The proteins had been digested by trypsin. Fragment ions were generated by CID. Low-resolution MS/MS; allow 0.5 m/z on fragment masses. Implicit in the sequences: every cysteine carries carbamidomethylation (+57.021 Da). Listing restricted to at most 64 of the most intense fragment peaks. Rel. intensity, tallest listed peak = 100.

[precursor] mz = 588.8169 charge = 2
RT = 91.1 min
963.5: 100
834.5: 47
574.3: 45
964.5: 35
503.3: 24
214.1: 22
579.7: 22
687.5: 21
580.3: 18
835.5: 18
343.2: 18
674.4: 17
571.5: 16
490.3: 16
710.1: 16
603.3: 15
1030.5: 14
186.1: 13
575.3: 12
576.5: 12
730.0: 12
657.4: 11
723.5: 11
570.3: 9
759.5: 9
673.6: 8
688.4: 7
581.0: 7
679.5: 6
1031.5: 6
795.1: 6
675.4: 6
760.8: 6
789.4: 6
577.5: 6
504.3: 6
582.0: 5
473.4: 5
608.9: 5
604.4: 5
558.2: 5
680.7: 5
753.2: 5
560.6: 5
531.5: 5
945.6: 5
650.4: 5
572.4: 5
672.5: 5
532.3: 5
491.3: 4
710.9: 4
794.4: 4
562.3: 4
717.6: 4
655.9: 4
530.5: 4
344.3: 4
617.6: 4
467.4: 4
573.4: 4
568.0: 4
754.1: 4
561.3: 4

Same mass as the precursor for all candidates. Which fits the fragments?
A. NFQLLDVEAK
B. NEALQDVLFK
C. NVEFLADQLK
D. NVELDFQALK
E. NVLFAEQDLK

NVEFLADQLK, candidate C. The number of matched b and y ions is 5 for A, 3 for B, 13 for C, 7 for D and 6 for E.

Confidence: 99%
Fragment annotation:
| m/z | ion |
|---|---|
| 186.1 | a2 |
| 214.1 | b2 |
| 343.2 | b3 |
| 490.3 | b4 |
| 491.3 | b4 isotope |
| 503.3 | y4 |
| 504.3 | y4 isotope |
| 574.3 | y5 |
| 575.3 | y5 isotope |
| 579.7 | precursor-H2O^2 |
| 603.3 | b5 |
| 604.4 | b5 isotope |
| 657.4 | b6-NH3 |
| 674.4 | b6 |
| 675.4 | b6 isotope |
| 687.5 | y6 |
| 688.4 | y6 isotope |
| 789.4 | b7 |
| 834.5 | y7 |
| 835.5 | y7 isotope |
| 945.6 | y8-H2O |
| 963.5 | y8 |
| 964.5 | y8 isotope |
| 1030.5 | b9 |
| 1031.5 | b9 isotope |